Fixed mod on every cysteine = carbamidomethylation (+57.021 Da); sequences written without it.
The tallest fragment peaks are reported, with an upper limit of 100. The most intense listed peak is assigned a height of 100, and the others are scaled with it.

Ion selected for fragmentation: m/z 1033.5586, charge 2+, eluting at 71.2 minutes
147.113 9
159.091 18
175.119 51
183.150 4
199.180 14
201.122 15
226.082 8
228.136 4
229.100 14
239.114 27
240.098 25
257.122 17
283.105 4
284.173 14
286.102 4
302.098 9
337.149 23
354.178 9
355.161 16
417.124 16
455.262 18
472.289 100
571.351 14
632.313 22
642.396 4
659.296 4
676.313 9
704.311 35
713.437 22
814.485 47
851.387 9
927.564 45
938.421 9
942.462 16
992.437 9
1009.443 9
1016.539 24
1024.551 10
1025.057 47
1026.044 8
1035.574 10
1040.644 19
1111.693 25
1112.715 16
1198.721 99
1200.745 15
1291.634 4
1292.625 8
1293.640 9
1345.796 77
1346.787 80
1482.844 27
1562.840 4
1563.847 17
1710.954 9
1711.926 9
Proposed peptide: QQVNNHFSAIITAAVPLSR (secure, 99%)
Modifications: none
Chemical formula: C91H148N28O27
Theoretical neutral mass: 2065.1069 Da
Precursor mass error: -2.0 ppm
Share of listed intensity explained: 64%
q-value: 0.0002
Neutral mass: 2065.103 Da
Fragment ions: 472.29 -> y4+ | 1198.72 -> y12+ | 1345.80 -> y13+ | 175.12 -> y1+ | 814.49 -> y8+ | 1025.06 -> precursor-NH3++ | 927.56 -> y9+ | 704.31 -> b6-NH3+ | 239.11 -> b2-H2O+ | 1482.84 -> y14+ | 240.10 -> b2-NH3+ | 1111.69 -> y11+ | 713.44 -> y7+ | 1040.64 -> y10+ | 455.26 -> y4-NH3+ | 257.12 -> b2+ | 201.12 -> internal LS | 571.35 -> y5+ | 1024.55 -> precursor-H2O++ | 851.39 -> b7-NH3+ | 938.42 -> b8-NH3+ | 1710.95 -> y16+ | 1009.44 -> b9-NH3+ | 642.40 -> y6+ | 228.14 -> internal QV

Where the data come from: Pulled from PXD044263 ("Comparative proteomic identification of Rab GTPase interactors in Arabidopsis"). Sampled organism(s): Arabidopsis thaliana. The study sought candidate interactors of post-Golgi Rab GTPases in Arabidopsis roots. GFP-tagged RAB-A5c, RAB-A2a and RAB-G3f were pulled down with anti-GFP beads from crosslinked microsomes, with untagged wild-type Col-0 plants as control, about three replicates per line. Interactor lists were ranked by comparing the proteomes. Recorded for this sample: strain: Col-0; material: roots; treatment: naphthyl acetic acid; dose: 5 µM; time: 3 days after treatment (17 days growth); medium: 0.3x Murashige and Skoog, 1% sucrose, liquid; extract: anti-GFP co-immunoprecipitation of crosslinked microsomes. The sample was digested using trypsin. Instrument for these spectra: Q Exactive.